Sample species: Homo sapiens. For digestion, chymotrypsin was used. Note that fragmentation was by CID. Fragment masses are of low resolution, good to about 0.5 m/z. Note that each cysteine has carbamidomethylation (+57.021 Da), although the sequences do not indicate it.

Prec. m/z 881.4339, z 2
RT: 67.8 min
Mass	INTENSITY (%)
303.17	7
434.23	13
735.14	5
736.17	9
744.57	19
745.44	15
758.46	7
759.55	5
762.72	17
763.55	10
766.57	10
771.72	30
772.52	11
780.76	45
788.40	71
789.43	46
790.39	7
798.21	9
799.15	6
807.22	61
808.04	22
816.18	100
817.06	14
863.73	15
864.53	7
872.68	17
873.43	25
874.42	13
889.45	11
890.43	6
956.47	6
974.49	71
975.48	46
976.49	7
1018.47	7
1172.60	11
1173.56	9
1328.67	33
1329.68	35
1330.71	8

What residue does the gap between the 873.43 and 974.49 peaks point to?
gap=101.06; residue=threonine (T); residue mass=101.05

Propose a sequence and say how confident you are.
ALRNTGMETPTGVCAAL
Estimated confidence: 99%
Also possible: none

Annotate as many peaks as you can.
434.23 = y4 | 788.40 = y8 | 889.45 = y9 | 1018.47 = y10 | 873.43 = b8 | 974.49 = b9 | 1172.60 = b11 | 1328.67 = b13 | 816.18 = b16++ | 956.47 = b9-H2O | 872.68 = p-H2O++ | 789.43 = y8 M+1 | 874.42 = b8 M+1 | 890.43 = y9 M+1 | 975.48 = b9 M+1 | 1173.56 = b11 M+1